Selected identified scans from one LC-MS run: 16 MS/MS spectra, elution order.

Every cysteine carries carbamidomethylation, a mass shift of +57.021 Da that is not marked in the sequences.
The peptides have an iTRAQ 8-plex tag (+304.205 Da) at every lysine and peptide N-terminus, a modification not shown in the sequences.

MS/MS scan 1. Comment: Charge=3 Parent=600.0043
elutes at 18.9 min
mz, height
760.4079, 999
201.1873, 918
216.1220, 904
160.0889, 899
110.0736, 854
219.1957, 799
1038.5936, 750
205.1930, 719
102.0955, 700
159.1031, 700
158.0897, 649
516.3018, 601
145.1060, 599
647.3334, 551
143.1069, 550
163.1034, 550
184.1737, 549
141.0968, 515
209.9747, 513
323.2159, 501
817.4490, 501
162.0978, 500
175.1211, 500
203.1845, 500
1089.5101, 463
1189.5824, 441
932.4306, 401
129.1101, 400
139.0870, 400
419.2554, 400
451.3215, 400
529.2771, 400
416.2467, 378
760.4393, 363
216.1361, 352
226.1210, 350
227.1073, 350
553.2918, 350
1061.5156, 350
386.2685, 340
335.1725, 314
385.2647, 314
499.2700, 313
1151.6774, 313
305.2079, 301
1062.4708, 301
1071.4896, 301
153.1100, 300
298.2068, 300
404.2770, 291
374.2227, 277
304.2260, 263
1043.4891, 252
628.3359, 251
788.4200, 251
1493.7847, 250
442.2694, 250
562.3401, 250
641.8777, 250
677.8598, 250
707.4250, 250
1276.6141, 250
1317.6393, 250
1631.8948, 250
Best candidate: KEGDLMAAQAR - 98%
Interpreted peaks:
158.0897 → y1-NH3
175.1211 → y1
374.2227 → y3
499.2700 → y5-NH3
516.3018 → y5
641.8777 → b6++
647.3334 → y6
760.4079 → y7
1038.5936 → b4
1043.4891 → y10-H2O
1061.5156 → y10
1151.6774 → b5

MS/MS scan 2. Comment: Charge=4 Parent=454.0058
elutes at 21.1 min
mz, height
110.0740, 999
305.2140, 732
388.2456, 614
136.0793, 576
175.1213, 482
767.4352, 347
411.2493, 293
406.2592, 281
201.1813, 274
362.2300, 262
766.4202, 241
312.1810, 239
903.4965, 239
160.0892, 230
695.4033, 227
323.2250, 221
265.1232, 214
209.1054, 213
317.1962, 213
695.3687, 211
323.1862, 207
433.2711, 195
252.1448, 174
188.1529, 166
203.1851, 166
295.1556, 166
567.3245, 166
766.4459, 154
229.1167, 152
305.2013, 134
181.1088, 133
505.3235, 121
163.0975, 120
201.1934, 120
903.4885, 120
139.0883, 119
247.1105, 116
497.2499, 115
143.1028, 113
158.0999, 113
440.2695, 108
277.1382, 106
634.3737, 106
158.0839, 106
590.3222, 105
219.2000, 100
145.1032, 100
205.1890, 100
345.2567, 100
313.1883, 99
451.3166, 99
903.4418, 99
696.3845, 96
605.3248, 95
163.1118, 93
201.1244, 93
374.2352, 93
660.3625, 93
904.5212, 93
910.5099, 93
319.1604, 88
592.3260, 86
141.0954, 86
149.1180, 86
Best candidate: TVEYLHAQGVVHR - 99%
Interpreted peaks:
110.0740 → imm(H)
175.1213 → y1
295.1556 → y2-NH3
305.2140 → whole tag
312.1810 → y2
406.2592 → b1
411.2493 → y3
505.3235 → b2
590.3222 → y10++
634.3737 → b3
695.3687 → y12-H2O++
695.4033 → y6
766.4202 → y7
903.4885 → y8
910.5099 → b5

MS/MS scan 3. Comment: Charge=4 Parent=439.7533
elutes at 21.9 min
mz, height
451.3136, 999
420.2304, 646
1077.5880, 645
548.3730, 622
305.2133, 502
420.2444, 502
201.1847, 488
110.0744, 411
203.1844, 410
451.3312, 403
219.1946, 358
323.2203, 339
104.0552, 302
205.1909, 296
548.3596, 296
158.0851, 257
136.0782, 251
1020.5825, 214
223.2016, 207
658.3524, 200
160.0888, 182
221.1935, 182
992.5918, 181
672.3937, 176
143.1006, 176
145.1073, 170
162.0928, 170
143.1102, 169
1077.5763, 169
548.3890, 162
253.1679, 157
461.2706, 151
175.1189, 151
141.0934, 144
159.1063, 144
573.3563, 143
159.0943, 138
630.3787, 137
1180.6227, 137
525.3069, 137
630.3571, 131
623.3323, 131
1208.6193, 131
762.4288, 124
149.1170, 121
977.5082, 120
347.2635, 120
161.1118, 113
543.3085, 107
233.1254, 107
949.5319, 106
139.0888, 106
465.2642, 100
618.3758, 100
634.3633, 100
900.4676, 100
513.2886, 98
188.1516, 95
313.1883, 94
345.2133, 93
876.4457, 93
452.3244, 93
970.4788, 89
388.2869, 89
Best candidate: DIRPYAGMPK - 99%
Interpreted peaks:
104.0552 → imm(M)
136.0782 → imm(Y)
345.2133 → b3++
420.2444 → b1
451.3136 → y1
548.3730 → y2
672.3937 → b3-NH3
949.5319 → b5
1020.5825 → b6
1077.5880 → b7
1208.6193 → b8

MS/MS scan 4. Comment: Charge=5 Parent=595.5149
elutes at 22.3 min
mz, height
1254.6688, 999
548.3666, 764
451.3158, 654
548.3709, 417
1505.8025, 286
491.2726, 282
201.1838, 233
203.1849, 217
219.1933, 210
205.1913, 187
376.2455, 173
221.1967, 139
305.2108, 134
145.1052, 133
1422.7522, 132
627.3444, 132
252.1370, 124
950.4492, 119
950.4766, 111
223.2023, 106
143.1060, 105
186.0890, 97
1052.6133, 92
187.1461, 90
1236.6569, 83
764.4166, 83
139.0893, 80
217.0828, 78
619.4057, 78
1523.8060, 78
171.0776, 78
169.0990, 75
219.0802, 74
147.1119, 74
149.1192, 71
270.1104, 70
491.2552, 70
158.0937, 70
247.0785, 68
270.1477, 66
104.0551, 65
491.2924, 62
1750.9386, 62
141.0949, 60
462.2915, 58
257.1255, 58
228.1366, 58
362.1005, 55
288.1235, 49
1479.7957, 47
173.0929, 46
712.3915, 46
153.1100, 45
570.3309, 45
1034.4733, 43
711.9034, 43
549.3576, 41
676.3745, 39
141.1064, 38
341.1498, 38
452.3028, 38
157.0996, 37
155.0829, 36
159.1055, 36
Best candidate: ADKESDPATINAATDMDAPK - 99%
Interpreted peaks:
104.0551 → imm(M)
173.0929 → internal AT
217.0828 → internal ES
257.1255 → internal NAA
305.2108 → whole tag
362.1005 → internal DMD
376.2455 → b1
451.3158 → y1
462.2915 → b3++
491.2726 → b2
548.3709 → y2
570.3309 → b5++
619.4057 → y3
676.3745 → b7++
1052.6133 → b4
1236.6569 → b6-H2O
1254.6688 → b6
1422.7522 → b8
1505.8025 → b9-H2O
1523.8060 → b9
1750.9386 → b11

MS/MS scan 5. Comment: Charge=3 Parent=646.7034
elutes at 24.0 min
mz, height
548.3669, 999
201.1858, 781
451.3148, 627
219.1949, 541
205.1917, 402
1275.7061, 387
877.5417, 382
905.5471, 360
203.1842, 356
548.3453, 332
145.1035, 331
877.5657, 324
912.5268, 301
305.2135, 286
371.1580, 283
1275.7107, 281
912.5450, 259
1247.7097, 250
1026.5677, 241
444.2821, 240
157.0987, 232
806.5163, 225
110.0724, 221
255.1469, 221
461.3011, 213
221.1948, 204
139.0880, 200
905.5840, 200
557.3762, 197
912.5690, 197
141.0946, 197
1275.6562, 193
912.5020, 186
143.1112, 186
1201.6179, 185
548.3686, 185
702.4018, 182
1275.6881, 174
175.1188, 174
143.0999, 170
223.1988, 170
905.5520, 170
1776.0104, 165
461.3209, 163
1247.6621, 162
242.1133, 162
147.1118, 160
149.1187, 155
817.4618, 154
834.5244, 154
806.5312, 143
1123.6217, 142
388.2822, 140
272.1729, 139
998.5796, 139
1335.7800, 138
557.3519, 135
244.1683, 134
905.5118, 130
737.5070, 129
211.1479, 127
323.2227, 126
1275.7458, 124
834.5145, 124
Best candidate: KCEPIVMTVPR - 90%
Interpreted peaks:
175.1188 → y1
255.1469 → y2-NH3
272.1729 → y2
702.4018 → y6
737.5070 → b1
912.5268 → y8
998.5796 → a3
1026.5677 → b3
1123.6217 → b4
1201.6179 → y10
1335.7800 → b6

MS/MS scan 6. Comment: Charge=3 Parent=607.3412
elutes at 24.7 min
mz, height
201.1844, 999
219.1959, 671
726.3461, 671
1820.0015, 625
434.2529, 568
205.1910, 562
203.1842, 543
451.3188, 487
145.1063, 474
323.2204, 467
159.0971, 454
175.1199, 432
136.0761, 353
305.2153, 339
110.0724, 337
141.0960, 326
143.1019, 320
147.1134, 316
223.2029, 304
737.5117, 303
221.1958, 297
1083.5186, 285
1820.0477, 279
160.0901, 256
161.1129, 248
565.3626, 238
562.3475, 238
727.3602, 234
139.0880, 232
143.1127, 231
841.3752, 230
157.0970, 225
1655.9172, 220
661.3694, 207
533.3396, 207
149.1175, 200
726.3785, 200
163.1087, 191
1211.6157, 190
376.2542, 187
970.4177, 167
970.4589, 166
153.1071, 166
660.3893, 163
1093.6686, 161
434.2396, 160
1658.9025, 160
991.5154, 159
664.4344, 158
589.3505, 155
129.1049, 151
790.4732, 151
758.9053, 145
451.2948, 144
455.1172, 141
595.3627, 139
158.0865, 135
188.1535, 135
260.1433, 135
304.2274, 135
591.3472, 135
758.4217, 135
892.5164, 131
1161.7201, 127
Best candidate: KLEDTWYTR - 90%
Interpreted peaks:
136.0761 → imm(Y)
175.1199 → y1
589.3505 → b5-H2O++
726.3461 → y5
737.5117 → b1
841.3752 → y6
970.4177 → y7
1083.5186 → y8
1820.0015 → p

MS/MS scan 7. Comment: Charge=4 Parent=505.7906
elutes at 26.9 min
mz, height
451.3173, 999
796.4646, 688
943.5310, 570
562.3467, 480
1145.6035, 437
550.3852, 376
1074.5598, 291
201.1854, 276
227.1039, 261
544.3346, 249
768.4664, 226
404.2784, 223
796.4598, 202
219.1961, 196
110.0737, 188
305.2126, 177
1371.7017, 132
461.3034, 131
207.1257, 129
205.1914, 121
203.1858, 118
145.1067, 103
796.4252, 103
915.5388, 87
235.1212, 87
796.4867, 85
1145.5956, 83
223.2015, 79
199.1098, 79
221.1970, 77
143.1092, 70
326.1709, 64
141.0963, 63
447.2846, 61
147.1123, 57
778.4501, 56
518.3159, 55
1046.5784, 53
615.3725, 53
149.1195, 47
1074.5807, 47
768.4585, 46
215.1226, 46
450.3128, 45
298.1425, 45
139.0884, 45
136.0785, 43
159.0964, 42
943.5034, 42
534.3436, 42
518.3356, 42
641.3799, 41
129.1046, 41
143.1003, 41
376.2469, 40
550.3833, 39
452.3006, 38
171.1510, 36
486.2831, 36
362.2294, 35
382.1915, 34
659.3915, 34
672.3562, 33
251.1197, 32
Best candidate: VGTPHFMAPEVVK - 99%
Interpreted peaks:
110.0737 → imm(H)
227.1039 → internal PE
305.2126 → whole tag
326.1709 → internal PEV
404.2784 → b1
451.3173 → y1
461.3034 → b2
544.3346 → b3-H2O
550.3852 → y2
562.3467 → b3
641.3799 → b4-H2O
659.3915 → b4
768.4664 → a5
778.4501 → b5-H2O
796.4598 → b5
915.5388 → a6
943.5310 → b6
1046.5784 → a7
1074.5807 → b7
1145.6035 → b8
1371.7017 → b10

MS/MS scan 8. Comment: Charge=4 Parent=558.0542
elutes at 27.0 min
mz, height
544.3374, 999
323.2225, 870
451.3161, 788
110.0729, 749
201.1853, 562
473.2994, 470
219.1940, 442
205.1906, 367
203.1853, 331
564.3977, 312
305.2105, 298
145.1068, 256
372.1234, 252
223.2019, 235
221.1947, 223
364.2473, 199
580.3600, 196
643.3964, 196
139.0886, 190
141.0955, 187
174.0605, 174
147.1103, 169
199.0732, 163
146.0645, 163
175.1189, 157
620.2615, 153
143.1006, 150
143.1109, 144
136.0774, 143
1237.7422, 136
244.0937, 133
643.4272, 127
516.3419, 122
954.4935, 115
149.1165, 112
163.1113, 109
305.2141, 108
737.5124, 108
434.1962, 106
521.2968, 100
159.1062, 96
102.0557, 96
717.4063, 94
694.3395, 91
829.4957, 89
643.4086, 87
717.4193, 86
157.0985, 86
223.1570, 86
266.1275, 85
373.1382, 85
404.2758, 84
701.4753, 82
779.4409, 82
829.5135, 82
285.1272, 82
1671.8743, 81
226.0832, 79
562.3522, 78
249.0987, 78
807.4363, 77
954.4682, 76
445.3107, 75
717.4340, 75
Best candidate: KLCLNICVGESGDR - 90%
Interpreted peaks:
102.0557 → imm(E)
175.1189 → y1
305.2105 → whole tag
434.1962 → y4
562.3522 → b4++
620.2615 → y6
737.5124 → b1
1237.7422 → b5

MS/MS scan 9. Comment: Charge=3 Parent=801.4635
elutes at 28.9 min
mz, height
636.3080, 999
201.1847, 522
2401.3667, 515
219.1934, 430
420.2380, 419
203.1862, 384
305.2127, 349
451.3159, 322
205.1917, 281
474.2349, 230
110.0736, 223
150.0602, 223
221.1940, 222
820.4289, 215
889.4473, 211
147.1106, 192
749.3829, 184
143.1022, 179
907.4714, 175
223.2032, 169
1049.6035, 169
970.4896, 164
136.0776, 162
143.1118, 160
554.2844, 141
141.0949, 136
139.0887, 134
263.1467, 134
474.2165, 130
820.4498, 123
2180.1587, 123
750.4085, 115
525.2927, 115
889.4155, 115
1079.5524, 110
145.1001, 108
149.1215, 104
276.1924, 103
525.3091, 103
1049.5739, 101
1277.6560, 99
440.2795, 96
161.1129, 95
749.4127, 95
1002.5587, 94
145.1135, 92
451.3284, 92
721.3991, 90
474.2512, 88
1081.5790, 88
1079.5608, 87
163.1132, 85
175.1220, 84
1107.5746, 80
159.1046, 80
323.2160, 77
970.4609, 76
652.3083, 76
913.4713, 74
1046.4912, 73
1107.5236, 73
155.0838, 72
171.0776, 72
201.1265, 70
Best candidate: DTDIASLQEELKK - 99%
Interpreted peaks:
305.2127 → whole tag
420.2380 → b1
451.3159 → y1
636.3080 → b3
721.3991 → a4
749.4127 → b4
820.4289 → b5
889.4473 → b6-H2O
907.4714 → b6
1002.5587 → b7-H2O
1277.6560 → b9

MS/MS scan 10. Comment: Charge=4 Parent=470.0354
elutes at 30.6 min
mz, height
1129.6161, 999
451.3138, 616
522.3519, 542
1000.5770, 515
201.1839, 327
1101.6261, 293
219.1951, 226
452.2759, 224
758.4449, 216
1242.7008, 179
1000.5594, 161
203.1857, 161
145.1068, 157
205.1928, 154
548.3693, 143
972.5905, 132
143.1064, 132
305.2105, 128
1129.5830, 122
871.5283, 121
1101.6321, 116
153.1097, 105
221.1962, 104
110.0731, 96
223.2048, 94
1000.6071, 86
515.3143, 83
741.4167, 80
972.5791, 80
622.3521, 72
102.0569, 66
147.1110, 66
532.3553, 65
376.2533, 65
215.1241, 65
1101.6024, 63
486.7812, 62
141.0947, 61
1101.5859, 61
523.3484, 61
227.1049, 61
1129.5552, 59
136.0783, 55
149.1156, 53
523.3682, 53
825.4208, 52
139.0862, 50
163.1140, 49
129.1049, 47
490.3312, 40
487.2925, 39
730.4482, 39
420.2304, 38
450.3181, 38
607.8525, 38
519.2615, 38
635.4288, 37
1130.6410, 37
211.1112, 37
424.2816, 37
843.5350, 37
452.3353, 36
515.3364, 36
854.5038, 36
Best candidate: ARPELEELLAK - 99%
Interpreted peaks:
305.2105 → whole tag
376.2533 → b1
451.3138 → y1
515.3143 → b2-NH3
522.3519 → y2
532.3553 → b2
635.4288 → y3
730.4482 → a4
741.4167 → b4-NH3
758.4449 → b4
843.5350 → a5
854.5038 → b5-NH3
871.5283 → b5
972.5791 → a6
1000.5770 → b6
1101.6261 → a7
1129.6161 → b7
1242.7008 → b8

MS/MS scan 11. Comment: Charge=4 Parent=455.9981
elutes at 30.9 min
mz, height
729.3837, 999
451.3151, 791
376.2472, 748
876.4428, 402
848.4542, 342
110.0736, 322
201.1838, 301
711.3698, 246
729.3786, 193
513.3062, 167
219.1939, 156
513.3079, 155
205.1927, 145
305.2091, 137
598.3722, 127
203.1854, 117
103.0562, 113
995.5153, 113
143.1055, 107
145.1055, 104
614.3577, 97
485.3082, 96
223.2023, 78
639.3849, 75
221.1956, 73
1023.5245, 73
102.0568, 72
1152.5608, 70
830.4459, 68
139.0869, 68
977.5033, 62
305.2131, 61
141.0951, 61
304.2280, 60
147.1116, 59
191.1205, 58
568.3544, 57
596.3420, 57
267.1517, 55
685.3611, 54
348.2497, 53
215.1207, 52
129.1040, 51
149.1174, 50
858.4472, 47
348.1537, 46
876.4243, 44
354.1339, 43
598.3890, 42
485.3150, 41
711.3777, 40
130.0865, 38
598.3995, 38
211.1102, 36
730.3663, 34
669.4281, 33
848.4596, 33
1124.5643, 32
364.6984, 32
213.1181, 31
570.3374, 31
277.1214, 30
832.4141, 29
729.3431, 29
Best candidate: AHTDFFEAFK - 99%
Interpreted peaks:
110.0736 → imm(H)
305.2131 → whole tag
348.1537 → internal FEA
348.2497 → a1
376.2472 → b1
451.3151 → y1
485.3150 → a2
513.3079 → b2
596.3420 → b3-H2O
598.3890 → y2
614.3577 → b3
669.4281 → y3
711.3698 → b4-H2O
729.3837 → b4
848.4542 → a5
858.4472 → b5-H2O
876.4428 → b5
1023.5245 → b6
1124.5643 → a7
1152.5608 → b7

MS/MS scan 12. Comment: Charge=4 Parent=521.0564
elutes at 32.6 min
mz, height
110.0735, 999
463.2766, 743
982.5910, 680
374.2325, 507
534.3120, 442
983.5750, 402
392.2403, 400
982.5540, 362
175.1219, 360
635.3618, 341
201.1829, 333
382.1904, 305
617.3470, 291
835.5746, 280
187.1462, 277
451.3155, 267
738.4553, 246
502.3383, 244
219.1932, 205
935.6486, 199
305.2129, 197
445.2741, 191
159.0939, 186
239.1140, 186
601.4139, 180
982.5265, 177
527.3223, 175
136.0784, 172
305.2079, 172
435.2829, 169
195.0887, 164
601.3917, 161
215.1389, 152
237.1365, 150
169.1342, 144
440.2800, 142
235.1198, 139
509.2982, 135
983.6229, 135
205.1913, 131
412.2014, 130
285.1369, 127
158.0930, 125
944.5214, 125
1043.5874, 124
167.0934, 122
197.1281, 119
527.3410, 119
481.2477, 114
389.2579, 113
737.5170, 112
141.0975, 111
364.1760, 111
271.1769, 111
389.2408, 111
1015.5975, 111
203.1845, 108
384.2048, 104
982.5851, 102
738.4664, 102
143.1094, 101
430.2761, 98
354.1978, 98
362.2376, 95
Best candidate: SAATLITHPFHVITLR - 99%
Interpreted peaks:
110.0735 → imm(H)
158.0930 → y1-NH3
175.1219 → y1
271.1769 → y2-NH3
305.2129 → whole tag
382.1904 → internal HPF
384.2048 → internal FHV
389.2579 → y3
392.2403 → b1
435.2829 → a2
445.2741 → b2-H2O
463.2766 → b2
502.3383 → y4
534.3120 → b3
601.4139 → y5
617.3470 → b4-H2O
635.3618 → b4
738.4664 → y6
982.5851 → y8

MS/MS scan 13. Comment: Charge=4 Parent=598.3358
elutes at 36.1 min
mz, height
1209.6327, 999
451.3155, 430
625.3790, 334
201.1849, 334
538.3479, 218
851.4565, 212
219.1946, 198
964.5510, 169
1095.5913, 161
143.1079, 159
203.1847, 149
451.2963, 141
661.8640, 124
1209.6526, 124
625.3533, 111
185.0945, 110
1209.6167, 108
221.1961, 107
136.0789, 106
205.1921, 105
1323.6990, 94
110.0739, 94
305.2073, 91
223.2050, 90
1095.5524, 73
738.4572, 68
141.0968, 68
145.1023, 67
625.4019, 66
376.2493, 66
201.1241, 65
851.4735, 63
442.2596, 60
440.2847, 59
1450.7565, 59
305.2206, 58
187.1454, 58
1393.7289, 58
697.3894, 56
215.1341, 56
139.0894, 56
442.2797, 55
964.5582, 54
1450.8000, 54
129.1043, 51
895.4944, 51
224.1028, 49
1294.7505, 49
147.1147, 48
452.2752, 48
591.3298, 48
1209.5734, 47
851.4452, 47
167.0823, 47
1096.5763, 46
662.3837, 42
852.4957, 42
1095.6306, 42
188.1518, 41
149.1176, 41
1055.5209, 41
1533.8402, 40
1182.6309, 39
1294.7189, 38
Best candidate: FRQDLMNIAGTTLSSK - 99%
Interpreted peaks:
201.1241 → internal LS
451.3155 → y1
452.2752 → b1
538.3479 → y2
625.3790 → y3
661.8640 → b8++
697.3894 → b9++
738.4572 → y4
851.4735 → b4
964.5510 → b5
1095.5913 → b6
1209.6327 → b7
1393.7289 → b9
1450.7565 → b10
1533.8402 → b11-H2O

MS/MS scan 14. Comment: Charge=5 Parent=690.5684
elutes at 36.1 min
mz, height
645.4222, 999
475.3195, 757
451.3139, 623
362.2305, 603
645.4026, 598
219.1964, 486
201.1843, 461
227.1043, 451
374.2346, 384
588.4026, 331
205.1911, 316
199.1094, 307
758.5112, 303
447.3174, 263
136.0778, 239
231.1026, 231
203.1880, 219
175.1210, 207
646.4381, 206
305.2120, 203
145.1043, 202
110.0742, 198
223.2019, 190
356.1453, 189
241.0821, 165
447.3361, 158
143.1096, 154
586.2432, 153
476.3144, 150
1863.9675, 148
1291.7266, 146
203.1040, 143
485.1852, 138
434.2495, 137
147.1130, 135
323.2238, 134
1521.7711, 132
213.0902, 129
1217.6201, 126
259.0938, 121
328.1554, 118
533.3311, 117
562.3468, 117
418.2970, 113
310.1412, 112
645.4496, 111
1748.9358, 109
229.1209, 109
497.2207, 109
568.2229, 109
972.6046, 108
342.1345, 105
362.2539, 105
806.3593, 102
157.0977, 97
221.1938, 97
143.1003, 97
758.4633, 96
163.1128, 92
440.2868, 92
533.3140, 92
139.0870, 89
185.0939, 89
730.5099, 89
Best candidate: GLLGLPEEETELDNLTEFNTAHNKR - 90%
Interpreted peaks:
110.0742 → imm(H)
175.1210 → y1
305.2120 → whole tag
356.1453 → internal PEE
362.2305 → b1
447.3174 → a2
475.3195 → b2
588.4026 → b3
645.4222 → b4
730.5099 → a5
758.5112 → b5
1291.7266 → y8
1748.9358 → y12
1863.9675 → y13

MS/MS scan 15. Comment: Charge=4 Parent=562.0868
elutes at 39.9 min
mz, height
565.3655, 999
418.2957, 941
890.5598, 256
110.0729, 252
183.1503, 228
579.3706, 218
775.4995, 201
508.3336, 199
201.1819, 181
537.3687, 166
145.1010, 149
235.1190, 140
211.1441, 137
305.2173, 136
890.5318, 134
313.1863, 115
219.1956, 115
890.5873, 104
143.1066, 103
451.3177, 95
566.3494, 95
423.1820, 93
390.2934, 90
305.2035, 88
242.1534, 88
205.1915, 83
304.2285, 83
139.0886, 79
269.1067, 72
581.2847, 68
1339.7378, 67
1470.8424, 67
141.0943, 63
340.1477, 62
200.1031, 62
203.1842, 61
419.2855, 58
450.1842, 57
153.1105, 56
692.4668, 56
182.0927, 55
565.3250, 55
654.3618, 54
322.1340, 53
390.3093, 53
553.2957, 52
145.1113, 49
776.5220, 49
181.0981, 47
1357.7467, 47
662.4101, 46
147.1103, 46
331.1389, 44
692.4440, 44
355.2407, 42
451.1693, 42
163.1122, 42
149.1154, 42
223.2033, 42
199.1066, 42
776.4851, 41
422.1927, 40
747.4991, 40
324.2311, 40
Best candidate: LFPLIQAMHPTLAGK - 99%
Interpreted peaks:
110.0729 → imm(H)
181.0981 → internal PT-H2O
183.1503 → internal PL-CO
199.1066 → internal PT
200.1031 → internal QA
211.1441 → internal PL
235.1190 → internal HP
269.1067 → internal MH
313.1863 → internal IQA
390.3093 → a1
418.2957 → b1
451.3177 → y1
508.3336 → y2
537.3687 → a2
565.3655 → b2
579.3706 → y3
654.3618 → internal PLIQAM
662.4101 → b3
692.4668 → y4
775.4995 → b4
776.4851 → y5-NH3
890.5598 → y6
1339.7378 → y10-H2O
1357.7467 → y10
1470.8424 → y11

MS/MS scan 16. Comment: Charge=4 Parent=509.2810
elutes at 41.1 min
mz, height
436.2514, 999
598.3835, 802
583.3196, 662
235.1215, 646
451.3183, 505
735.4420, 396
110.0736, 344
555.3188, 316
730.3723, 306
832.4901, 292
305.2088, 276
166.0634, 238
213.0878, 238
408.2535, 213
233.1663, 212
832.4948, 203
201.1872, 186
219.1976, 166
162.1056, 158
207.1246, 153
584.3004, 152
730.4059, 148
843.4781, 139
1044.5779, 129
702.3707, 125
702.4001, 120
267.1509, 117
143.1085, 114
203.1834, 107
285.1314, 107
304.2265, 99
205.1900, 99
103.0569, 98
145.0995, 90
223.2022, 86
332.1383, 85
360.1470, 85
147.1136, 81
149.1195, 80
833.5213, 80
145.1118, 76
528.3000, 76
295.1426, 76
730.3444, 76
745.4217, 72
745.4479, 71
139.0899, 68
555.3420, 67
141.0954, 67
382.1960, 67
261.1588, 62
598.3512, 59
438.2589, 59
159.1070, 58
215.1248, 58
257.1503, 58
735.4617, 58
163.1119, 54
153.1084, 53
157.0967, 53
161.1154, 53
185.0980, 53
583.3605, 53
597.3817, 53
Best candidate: MFFLFPDPHFK - 99%
Interpreted peaks:
213.0878 → internal PD
233.1663 → internal FL-CO
261.1588 → internal FL
285.1314 → internal HF
295.1426 → internal FF
305.2088 → whole tag
408.2535 → a1
436.2514 → b1
451.3183 → y1
555.3188 → a2
583.3196 → b2
598.3835 → y2
735.4420 → y3
832.4948 → y4
843.4781 → b4
1044.5779 → y6

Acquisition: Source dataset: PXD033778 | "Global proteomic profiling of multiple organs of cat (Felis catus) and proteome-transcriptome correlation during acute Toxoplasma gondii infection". Material from Felis catus was analysed. Conditions of this sample: time: 7 days post-infection. Cleavage enzyme: trypsin. Recorded on TripleTOF 5600.